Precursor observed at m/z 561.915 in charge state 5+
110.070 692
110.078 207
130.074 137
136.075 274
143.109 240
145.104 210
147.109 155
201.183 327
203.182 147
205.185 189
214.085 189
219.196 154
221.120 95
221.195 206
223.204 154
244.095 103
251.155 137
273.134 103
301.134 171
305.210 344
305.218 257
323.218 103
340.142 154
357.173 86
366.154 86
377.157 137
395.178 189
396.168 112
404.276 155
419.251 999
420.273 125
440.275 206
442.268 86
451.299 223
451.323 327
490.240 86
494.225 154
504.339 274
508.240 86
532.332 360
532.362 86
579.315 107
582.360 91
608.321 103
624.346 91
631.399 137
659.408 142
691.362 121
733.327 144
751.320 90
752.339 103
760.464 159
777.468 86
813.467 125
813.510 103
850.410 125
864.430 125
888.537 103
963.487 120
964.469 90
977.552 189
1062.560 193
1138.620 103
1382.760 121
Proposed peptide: (itraq8)-NLVEQHIQDIVVHYTFNK(itraq8) (prob. 90%)
Mods: an iTRAQ 8-plex tag on the N-terminus and an iTRAQ 8-plex tag on K18 | Theoretical neutral mass: 2804.5435 Da | Cleavages seen: 6 of 17 | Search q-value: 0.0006 | From protein: Dolichyl-diphosphooligosaccharide--protein glycosyltransferase subunit 1 (RPN1, A0ABI7X044) | Position in protein: 415-432 | Protein's organism: Felis catus
Ion assignments: 110.070 is immonium H; 136.075 is immonium Y; 305.210 is whole tag; 357.173 is internal VEQ; 419.251 is b1; 504.339 is a2; 532.332 is b2; 631.399 is b3; 691.362 is b9²⁺; 813.467 is y4; 1138.620 is b7

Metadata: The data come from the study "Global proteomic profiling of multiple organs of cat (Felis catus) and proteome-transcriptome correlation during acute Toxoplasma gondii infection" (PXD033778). Organism: Felis catus. Sample conditions: time: 7 days post-infection. Protease for the digest: trypsin. What were the spectra measured on? TripleTOF 5600.